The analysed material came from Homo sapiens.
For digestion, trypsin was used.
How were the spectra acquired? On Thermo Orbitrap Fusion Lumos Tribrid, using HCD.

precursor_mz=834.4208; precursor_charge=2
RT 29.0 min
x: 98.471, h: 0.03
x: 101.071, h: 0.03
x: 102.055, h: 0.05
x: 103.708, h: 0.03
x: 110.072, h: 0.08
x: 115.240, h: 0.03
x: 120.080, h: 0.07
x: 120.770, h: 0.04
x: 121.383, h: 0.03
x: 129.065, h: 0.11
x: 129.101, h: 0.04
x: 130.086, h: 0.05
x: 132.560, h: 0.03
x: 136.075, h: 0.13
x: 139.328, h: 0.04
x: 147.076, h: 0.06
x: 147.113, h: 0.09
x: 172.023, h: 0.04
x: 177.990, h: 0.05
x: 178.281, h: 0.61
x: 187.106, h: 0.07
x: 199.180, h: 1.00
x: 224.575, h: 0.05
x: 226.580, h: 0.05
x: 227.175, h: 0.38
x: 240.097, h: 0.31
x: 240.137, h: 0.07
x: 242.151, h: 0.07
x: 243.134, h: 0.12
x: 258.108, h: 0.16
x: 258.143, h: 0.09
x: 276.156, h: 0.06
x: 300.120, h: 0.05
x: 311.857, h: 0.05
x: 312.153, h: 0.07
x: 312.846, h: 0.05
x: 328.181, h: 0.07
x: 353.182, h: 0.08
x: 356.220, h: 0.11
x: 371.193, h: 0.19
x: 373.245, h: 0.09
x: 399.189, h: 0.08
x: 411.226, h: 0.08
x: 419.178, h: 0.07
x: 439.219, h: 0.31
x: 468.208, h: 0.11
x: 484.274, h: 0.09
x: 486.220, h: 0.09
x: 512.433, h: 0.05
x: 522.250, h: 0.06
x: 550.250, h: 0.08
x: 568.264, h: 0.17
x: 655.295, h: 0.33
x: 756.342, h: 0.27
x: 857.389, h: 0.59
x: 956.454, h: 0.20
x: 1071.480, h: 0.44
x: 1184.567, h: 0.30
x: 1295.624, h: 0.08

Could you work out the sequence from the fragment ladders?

Neutral mass 1666.827 Da (precursor m/z 834.4208, 2+).

With water plus a proton (19.018) as the starting point, the y ladder from the C-terminus reads:
y1 147.113: +128.095 = K
y2 276.156: +129.043 = E
y3 439.219: +163.063 = Y
y4 568.264: +129.045 = E
y5 655.295: +87.031 = S
y6 756.342: +101.047 = T
y7 857.389: +101.047 = T
y8 956.454: +99.065 = V
y9 1071.480: +115.026 = D
y10 1184.567: +113.087 = L/I
Subtract the last y ion from the whole peptide (MH+): 483.27 = an unread stretch

b series (read from the N-terminus; start 1.007, a proton):
b2 227.175: +226.168 = a mass that would fit L/I + L/I
b3 356.220: +129.045 = E
b4 484.274: +128.054 = Q

Result: [226.168]EQLDVTTSEYEK, incomplete where a mass is shown. Leu and Ile weigh the same, so both are written L.

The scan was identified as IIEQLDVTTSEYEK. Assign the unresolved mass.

226.168: II, 226.168 by calculation
Calculated mass 1666.830 Da; observed 1666.827 Da.

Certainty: 0.99
Fragment annotation: 101.071 Q immonium; 102.055 E immonium; 129.101 y(1)-H2O; 130.086 y(1)-NH3; 136.075 Y immonium; 147.113 y(1); 199.180 a(2); 227.175 b(2); 240.097 EQ-H2O internal; 242.151 QL internal; 243.134 IE internal; 258.108 EQ internal; 258.143 y(2)-H2O; 276.156 y(2); 353.182 IEQ-H2O internal; 356.220 b(3); 371.193 IEQ internal; 419.178 TTSE internal; 439.219 y(3); 484.274 b(4); 486.220 EQLD internal; 550.250 y(4)-H2O; 568.264 y(4); 655.295 y(5); 756.342 y(6); 857.389 y(7); 956.454 y(8); 1071.480 y(9); 1184.567 y(10)